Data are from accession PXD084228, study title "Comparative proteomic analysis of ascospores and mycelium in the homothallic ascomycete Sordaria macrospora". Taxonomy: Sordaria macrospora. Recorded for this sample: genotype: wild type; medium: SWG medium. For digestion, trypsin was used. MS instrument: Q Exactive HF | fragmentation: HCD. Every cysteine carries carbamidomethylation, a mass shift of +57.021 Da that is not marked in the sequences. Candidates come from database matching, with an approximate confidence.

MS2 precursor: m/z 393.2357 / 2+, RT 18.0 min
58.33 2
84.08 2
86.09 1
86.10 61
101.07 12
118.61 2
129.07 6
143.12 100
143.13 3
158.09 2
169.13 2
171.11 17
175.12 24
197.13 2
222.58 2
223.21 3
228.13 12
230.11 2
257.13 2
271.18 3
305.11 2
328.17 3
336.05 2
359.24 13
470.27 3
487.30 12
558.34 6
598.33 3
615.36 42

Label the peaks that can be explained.
175.12: y_1 +R
359.24: y_3 +AL
487.30: y_4 +Q
558.34: y_5 +A
615.36: y_6 +G
171.11: b_2 +GL
228.13: b_3 +G
158.09: y_1-NH3
271.18: y_2-NH3
470.27: y_4-NH3
598.33: y_6-NH3
143.12: a_2
129.07: internal GA
257.13: internal GAQ
86.10: imm L/I
101.07: imm Q

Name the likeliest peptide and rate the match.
{"GLGAQALR": "very strong"}

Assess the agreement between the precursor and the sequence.
The theoretical value, m/z 393.2350, yields a relative error of +1.7 ppm.

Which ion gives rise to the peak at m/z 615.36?
m/z 615.36 is labelled y_6, which refers to the last 6 residues (GAQALR), charge 1+.